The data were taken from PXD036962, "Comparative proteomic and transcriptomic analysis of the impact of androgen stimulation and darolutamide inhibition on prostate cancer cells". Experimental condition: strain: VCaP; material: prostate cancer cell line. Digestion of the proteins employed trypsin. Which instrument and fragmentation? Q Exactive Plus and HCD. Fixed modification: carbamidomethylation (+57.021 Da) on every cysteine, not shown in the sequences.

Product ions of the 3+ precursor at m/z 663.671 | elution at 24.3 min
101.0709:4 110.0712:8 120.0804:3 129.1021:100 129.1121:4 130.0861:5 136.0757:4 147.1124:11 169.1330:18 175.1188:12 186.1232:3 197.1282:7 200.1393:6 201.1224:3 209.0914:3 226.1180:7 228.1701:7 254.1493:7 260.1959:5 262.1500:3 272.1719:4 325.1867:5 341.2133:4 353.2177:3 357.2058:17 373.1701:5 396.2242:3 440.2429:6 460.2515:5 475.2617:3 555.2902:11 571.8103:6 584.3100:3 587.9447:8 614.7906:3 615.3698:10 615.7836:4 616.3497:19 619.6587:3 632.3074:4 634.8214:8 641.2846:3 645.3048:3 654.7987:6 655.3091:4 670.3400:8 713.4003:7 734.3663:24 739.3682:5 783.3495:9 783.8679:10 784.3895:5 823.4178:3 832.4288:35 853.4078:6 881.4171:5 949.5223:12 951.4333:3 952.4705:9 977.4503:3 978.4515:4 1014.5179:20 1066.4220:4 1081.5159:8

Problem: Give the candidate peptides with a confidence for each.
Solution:
- VKPVGAAGGSSTPS[Phospho]PRPSTR, 95%

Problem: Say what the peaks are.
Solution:
* 175.1188 = y1+
* 460.2515 = y4+
* 616.3497 = y5+
* 713.4003 = y6+
* 357.2058 = y6++
* 977.4503 = y8+
* 783.3495 = y16++
* 881.4171 = y18++
* 587.9447 = y18+++
* 228.1701 = b2+
* 555.2902 = b13++
* 440.2429 = y8-H3PO4++
* 634.8214 = y13-H3PO4++
* 670.3400 = y14-H3PO4++
* 734.3663 = y16-H3PO4++
* 832.4288 = y18-H3PO4++
* 254.1493 = int PVG
* 325.1867 = int PVGA
* 373.1701 = int SSTP
* 396.2242 = int PVGAA
* 129.1121 = Imm-R